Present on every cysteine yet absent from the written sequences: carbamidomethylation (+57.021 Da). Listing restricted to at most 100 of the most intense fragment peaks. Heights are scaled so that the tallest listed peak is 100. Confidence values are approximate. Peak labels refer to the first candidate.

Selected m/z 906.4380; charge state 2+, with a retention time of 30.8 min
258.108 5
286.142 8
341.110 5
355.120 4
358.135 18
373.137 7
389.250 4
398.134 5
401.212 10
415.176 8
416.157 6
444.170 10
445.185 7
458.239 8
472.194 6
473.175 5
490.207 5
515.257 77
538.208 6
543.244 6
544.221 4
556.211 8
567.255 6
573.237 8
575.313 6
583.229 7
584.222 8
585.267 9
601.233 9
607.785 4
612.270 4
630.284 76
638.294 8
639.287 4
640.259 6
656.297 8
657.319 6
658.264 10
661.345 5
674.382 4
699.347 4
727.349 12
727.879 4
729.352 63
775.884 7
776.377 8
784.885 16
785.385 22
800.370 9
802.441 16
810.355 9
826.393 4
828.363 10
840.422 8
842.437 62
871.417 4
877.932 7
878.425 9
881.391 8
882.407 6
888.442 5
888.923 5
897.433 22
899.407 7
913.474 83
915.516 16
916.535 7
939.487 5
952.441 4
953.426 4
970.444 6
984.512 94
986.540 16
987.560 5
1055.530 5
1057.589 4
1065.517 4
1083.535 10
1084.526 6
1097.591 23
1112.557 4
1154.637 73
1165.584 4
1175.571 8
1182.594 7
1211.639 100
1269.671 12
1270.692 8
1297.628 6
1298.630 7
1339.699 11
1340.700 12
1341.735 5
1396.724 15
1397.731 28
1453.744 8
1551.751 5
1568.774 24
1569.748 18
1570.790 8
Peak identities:
internal N(deam)GGQ	358.135
y3	401.212
b4	416.157
a5	445.185
y4	458.239
b5	473.175
y5	515.257
b6-H2O	583.229
b6	601.233
y6-H2O	612.270
y6	630.284
b7-H2O	640.259
b7	658.264
y14-H2O 2+	661.345
y7	729.352
y17-H2O 2+	775.884
y17-NH3 2+	776.377
y17 2+	784.885
y17 2+ isotope	785.385
a9	800.370
b9-H2O	810.355
b9	828.363
y8	842.437
y18 2+	877.932
b10-H2O	881.391
parent-H2O 2+	897.433
b10	899.407
y9	913.474
b11-H2O	952.441
b11-NH3	953.426
b11	970.444
y10	984.512
a12	1055.530
b12-H2O	1065.517
b12	1083.535
y11	1097.591
y12	1154.637
b13-NH3	1165.584
b13	1182.594
y13	1211.639
b14	1297.628
b14 isotope	1298.630
y14	1339.699
y14 isotope	1340.700
y15	1396.724
y16	1453.744
y17-NH3	1551.751
y17	1568.774
Best match: GWN(deam)GGQGGLAALVDGGPER
P(correct): 98%
Error: +0.9 ppm
Source protein: arsenite-transporting ATPase (MXAN_4294, Q1D4F4)
Order taken from the database: P17-R19

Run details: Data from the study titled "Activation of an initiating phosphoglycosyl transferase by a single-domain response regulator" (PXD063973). Sample species: Myxococcus xanthus DK 1622. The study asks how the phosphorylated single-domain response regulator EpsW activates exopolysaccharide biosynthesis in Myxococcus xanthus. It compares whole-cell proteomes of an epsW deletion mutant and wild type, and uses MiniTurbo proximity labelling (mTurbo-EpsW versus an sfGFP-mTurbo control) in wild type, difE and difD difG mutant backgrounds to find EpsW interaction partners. Digestion: trypsin. Instrument = Orbitrap Exploris 480; fragmentation = HCD.